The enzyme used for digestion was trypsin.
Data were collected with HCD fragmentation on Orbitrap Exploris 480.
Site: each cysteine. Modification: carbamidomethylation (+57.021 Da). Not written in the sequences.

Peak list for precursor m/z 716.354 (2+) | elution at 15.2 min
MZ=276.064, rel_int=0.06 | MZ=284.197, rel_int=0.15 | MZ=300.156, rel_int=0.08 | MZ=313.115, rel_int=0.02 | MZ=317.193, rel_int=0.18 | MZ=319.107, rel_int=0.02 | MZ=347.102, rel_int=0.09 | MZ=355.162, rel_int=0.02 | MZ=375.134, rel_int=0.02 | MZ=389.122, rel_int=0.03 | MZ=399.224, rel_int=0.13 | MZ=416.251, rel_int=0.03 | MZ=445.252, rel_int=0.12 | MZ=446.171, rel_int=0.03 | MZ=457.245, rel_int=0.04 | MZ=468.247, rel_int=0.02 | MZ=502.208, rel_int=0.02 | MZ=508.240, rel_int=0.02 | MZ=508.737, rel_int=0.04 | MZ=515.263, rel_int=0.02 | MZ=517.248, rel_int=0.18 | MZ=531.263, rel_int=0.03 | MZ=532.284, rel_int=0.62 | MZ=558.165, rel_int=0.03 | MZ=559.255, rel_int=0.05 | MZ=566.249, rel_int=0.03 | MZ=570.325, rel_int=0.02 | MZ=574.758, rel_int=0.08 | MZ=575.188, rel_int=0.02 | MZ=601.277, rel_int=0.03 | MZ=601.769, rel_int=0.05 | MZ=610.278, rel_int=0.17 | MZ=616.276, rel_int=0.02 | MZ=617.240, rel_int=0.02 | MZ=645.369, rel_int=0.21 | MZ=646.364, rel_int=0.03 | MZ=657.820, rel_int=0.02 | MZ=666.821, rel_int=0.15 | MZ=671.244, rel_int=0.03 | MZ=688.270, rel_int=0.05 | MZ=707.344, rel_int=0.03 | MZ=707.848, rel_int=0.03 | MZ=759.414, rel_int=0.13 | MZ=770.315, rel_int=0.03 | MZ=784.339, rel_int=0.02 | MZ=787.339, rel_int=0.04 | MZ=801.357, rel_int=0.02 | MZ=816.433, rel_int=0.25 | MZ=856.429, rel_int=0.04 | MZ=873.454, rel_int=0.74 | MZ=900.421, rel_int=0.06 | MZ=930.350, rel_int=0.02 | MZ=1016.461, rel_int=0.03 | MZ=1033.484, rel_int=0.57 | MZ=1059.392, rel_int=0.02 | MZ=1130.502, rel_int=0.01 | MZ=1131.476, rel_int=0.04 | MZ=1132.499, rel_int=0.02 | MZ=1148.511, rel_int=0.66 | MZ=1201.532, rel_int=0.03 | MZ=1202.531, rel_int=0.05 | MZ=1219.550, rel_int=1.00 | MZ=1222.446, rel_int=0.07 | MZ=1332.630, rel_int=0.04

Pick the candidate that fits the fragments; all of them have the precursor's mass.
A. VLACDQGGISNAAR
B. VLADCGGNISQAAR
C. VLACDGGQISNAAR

Select B (VLADCGGNISQAAR). b and y ions matched in the spectrum: 11 for A, 21 for B and 14 for C.

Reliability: 0.99
Peak assignments: {"276.064": "internal-DC", "284.197": "b3", "300.156": "internal-LAD", "317.193": "y3", "347.102": "internal-ADC", "389.122": "internal-CGGN", "399.224": "b4", "445.252": "y4", "508.240": "y10-H2O(2+)", "508.737": "y10-NH3(2+)", "517.248": "y10(2+)", "531.263": "a5", "532.284": "y5", "559.255": "b5", "566.249": "y11-NH3(2+)", "574.758": "y11(2+)", "601.277": "y12-H2O(2+)", "601.769": "y12-NH3(2+)", "610.278": "y12(2+)", "616.276": "b6", "645.369": "y6", "657.820": "y13-H2O(2+)", "666.821": "y13(2+)", "707.344": "precursor-H2O(2+)", "707.848": "precursor-NH3(2+)", "759.414": "y7", "770.315": "b8-NH3", "787.339": "b8", "816.433": "y8", "856.429": "y9-NH3", "873.454": "y9", "900.421": "b9", "1016.461": "y10-NH3", "1033.484": "y10", "1130.502": "y11-H2O", "1131.476": "y11-NH3", "1148.511": "y11", "1201.532": "y12-H2O", "1202.531": "y12-NH3", "1219.550": "y12", "1332.630": "y13"}